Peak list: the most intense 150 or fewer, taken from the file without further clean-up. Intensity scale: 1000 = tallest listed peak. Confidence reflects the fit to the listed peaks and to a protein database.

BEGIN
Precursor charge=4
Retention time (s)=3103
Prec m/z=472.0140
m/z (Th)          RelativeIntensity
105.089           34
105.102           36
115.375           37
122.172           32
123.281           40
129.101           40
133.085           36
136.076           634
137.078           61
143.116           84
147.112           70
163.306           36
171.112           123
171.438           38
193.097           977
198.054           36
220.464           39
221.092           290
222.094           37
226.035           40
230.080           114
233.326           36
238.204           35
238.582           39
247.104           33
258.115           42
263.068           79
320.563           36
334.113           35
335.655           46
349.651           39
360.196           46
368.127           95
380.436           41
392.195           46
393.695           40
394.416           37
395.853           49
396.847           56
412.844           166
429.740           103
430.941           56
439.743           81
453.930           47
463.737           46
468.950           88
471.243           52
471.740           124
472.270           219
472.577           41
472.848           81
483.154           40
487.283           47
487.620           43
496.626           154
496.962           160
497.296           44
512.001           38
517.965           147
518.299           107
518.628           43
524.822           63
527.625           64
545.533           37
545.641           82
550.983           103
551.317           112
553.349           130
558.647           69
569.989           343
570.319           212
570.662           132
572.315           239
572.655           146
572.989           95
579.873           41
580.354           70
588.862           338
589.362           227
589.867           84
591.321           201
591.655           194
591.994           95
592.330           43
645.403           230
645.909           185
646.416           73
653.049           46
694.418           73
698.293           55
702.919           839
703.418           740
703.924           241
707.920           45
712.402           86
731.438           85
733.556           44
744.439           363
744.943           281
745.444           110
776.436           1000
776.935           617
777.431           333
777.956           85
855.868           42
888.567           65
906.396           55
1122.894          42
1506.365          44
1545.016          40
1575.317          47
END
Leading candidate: LGYM[Oxidation]DLASRLVTRVFK, 99%
Mods: oxidation on M4; Formula: C85H141N23O23S; Mass error: -1.2 ppm; Protein match: Leucyl-cystinyl aminopeptidase (LNPEP, Q9UIQ6); Protein positions: 782-797; Taxon: Homo sapiens; Measured neutral mass: 1884.027 Da; Residues whose order the peaks leave open: S8-F15
Fragment assignments: y13(2+) = 776.436, int. GY-CO = 193.097, y12(2+) = 702.919, y12(2+) iso1 = 703.418, imm(Y) = 136.076, y13(2+) iso1 = 776.935, y13-CH4SO(2+) = 744.439, y10(2+) = 588.862, y13(2+) iso2 = 777.431, int. GY = 221.092, y13-CH4SO(2+) iso1 = 744.943, y12(2+) iso2 = 703.924, y14(3+) = 572.315, y11(2+) = 645.403, y10(2+) iso1 = 589.362, y15(3+) = 591.321, y15(3+) iso1 = 591.655, y11(2+) iso1 = 645.909, y13(3+) = 517.965, y14(3+) iso1 = 572.655, y9(2+) = 553.349, b2 = 171.112, y13-CH4SO(2+) iso2 = 745.444, y13(3+) iso1 = 518.299, y14(3+) iso2 = 572.989, int. GYM[Oxidation] = 368.127, y15(3+) iso2 = 591.994, y12(3+) = 468.950, a2 = 143.116, y10(2+) iso2 = 589.867, int. M[Oxidation]D = 263.068, y12-NH3(2+) = 694.418, y11(2+) iso2 = 646.416, y1 = 147.112, y10-NH3(2+) = 580.354, imm(Y) iso1 = 137.078, y15(3+) iso3 = 592.330, int. GYM[Oxidation]D = 483.154, y1-H2O = 129.101, int. GY iso1 = 222.094

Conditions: Sample origin: Homo sapiens. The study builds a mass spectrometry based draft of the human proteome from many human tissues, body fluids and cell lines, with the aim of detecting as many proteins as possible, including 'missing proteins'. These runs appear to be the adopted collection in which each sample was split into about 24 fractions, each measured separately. The enzyme used for digestion was trypsin. Spectra were acquired by HCD fragmentation.